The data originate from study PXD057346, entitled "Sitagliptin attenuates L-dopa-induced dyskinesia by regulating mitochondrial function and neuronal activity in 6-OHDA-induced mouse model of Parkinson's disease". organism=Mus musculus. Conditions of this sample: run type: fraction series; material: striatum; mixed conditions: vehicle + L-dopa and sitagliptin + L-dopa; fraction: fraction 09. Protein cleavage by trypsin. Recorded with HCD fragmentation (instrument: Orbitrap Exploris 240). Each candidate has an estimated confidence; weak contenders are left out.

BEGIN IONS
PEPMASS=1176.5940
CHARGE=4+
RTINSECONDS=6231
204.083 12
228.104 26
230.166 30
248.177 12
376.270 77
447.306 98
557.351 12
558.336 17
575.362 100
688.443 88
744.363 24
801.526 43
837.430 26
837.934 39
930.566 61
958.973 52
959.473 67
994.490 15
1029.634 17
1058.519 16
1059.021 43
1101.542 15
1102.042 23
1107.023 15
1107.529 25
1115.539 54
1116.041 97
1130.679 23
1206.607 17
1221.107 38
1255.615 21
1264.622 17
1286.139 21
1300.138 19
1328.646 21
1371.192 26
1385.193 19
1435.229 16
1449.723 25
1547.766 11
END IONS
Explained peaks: y1 +K(tmt) at 376.270; y2 +A at 447.306; y3 +Q at 575.362; y4 +L at 688.443; y5 +L at 801.526; y6 +E at 930.566; y7 +V at 1029.634; y8 +T at 1130.679; b12(2+) at 837.430; b14(2+) +QD at 958.973; b15(2+) +A at 994.490; b16(2+) +Q at 1058.519; b17(2+) +N at 1115.539; y3-H2O at 557.351; y3-NH3 at 558.336; y22-NH3(2+) at 1286.139; y24-H2O(2+) at 1385.193; b17-NH3(2+) at 1107.023; b20-NH3(2+) at 1255.615; tag ion at 230.166; b12(2+) iso1 at 837.934; b14(2+) iso1 at 959.473; b17-NH3(2+) iso1 at 1107.529; b17(2+) iso1 at 1116.041
Proposed sequence: (tmt)-RLTELEATVRC(cam)DQDAQNPLSAGLQGAC(cam)LM(ox)ETVELLQAK(tmt) (0.90)
Elemental formula: C192[13C]8H338N54[15N]2O67S3; Monoisotopic mass: 4702.4134 Da; Mass error: -14.1 ppm; Explained intensity: 75%; Cleavages seen: 13 of 37; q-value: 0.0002; Organism: Mus musculus; Neutral mass: 4702.347 Da; Residues whose order the peaks leave open: R1-D12, Q13-D14, P18-E30